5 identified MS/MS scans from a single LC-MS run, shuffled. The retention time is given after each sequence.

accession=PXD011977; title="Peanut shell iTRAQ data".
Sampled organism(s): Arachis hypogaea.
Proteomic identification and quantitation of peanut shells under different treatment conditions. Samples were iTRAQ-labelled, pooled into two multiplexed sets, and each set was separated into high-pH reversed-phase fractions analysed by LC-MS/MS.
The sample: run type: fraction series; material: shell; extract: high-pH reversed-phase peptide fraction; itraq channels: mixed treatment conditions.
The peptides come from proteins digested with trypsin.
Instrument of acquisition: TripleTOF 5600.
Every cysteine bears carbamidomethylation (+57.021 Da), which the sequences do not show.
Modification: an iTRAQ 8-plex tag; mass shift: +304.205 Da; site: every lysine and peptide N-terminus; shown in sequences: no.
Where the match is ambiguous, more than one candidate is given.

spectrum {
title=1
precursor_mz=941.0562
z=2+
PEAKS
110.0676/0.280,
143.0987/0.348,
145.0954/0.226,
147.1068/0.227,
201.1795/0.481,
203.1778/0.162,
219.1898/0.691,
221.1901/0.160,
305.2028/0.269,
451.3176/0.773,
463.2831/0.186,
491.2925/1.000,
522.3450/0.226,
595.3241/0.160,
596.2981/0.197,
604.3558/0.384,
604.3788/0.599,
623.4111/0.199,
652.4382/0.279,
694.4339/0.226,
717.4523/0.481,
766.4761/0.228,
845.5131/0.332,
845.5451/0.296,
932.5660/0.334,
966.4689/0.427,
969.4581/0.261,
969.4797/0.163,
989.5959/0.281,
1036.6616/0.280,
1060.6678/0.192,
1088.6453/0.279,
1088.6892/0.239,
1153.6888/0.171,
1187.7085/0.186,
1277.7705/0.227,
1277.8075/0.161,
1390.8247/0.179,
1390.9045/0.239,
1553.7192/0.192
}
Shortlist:
1. WILQSGVVATAK: confident, 99%
Explained peaks: 451.3176: y1, 491.2925: b1, 522.3450: y2, 604.3788: b2, 623.4111: y3, 694.4339: y4, 717.4523: b3, 845.5131: b4, 932.5660: b5, 1088.6453: b7, 1187.7085: b8, 1277.7705: y10
Retention time: 32.3 min

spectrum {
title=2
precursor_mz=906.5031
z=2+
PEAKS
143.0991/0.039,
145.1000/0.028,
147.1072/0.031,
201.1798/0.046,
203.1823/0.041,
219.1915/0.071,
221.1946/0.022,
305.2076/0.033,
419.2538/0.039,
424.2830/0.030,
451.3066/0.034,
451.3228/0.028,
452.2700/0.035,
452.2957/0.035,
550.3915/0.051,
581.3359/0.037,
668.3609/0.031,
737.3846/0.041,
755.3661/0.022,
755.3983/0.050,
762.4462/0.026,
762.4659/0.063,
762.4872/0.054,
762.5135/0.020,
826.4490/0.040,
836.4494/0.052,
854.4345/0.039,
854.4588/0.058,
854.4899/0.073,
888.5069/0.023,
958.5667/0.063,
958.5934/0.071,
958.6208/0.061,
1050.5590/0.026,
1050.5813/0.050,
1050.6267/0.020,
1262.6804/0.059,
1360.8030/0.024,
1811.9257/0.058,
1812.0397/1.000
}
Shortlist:
1. FESSVPVPDVK: confident, 99%
Explained peaks: 424.2830: a1, 451.3228: y1, 550.3915: y2, 581.3359: b2, 668.3609: b3, 737.3846: b4-H2O, 755.3983: b4, 762.4659: y4, 836.4494: b5-H2O, 854.4588: b5, 958.5934: y6, 1050.5813: b7, 1262.6804: b9, 1812.0397: precursor
Retention time: 25.2 min

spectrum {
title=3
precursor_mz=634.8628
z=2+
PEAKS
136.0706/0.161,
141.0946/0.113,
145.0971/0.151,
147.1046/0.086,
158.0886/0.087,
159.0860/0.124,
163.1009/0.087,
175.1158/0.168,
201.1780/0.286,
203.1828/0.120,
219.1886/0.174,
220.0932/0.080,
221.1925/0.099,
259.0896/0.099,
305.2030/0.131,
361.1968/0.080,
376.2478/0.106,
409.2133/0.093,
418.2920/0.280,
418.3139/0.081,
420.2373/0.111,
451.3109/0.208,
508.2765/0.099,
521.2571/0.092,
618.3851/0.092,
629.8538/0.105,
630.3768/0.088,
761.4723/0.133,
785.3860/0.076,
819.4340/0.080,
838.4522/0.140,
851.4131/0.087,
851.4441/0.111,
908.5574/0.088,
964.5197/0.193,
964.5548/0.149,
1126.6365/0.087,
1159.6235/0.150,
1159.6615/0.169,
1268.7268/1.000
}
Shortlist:
1. LTLEFWR: fairly confident, 90%
Explained peaks: 175.1158: y1, 361.1968: y2, 418.2920: b1, 508.2765: y3, 761.4723: b4, 851.4441: y6, 908.5574: b5, 1268.7268: precursor
Retention time: 42.5 min

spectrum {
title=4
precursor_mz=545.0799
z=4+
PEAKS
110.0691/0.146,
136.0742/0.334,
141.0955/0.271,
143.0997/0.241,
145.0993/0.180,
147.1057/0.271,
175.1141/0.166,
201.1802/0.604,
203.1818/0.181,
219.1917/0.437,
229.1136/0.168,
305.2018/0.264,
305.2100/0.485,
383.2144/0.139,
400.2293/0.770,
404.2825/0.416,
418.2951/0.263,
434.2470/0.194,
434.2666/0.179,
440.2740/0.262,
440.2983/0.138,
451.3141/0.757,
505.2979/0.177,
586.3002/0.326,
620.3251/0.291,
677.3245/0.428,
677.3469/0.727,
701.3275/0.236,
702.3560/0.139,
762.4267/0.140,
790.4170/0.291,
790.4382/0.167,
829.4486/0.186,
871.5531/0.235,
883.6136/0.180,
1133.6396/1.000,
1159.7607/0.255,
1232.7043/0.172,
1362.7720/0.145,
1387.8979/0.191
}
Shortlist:
1. EADGIVEYLKK: confident, 99%
Explained peaks: 136.0742: Imm-Y, 305.2100: intact tag, 434.2470: b1, 451.3141: y1, 505.2979: b2, 620.3251: b3, 677.3469: b4, 762.4267: a5, 790.4170: b5, 883.6136: y2, 1159.7607: y4, 1387.8979: y6
Retention time: 26.6 min

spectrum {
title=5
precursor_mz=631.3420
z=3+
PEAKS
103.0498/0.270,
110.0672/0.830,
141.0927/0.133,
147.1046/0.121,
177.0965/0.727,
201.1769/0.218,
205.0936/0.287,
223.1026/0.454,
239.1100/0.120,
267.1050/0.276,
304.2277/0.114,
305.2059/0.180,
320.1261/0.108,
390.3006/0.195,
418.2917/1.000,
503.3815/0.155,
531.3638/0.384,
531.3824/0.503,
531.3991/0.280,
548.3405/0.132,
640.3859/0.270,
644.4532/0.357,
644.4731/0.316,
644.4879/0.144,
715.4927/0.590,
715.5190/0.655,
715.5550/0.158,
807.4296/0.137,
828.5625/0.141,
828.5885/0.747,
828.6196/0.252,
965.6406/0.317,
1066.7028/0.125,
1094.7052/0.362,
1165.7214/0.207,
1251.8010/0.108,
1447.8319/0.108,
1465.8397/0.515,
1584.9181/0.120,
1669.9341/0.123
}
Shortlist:
1. LLLAIHEANEGFGFG: confident, 99%
Explained peaks: 390.3006: a1, 418.2917: b1, 503.3815: a2, 531.3824: b2, 640.3859: b9++, 644.4731: b3, 715.4927: b4, 828.5885: b5, 965.6406: b6, 1066.7028: a7, 1094.7052: b7, 1165.7214: b8, 1447.8319: b11-H2O, 1465.8397: b11, 1669.9341: b13
Retention time: 57.0 min